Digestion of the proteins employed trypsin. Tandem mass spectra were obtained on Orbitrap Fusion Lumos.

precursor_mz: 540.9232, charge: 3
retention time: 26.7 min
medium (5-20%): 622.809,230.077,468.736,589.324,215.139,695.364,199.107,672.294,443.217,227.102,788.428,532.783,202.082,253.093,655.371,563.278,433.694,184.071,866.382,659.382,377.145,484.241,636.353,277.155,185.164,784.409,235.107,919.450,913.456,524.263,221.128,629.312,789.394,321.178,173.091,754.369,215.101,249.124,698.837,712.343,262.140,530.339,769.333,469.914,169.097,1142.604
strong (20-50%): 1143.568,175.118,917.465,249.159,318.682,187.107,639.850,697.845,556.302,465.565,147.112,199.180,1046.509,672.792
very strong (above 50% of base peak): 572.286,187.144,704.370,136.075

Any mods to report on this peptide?
Nope.

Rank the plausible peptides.
NDFTPEEEEQVRK
Confidence in the match: near certain, 99%

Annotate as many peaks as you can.
y1 at 147.112, a2 at 202.082, b2 at 230.077, b3 at 377.145, y4 at 530.339, y9-18^2 at 563.278, y9^2 at 572.286, y10^2 at 622.809, y5 at 659.382, y6 at 788.428, y7 at 917.465, y8 at 1046.509, y9 at 1143.568

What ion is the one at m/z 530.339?
At m/z 530.339 the ion is y4, which denotes the last 4 residues (QVRK), charge 1+.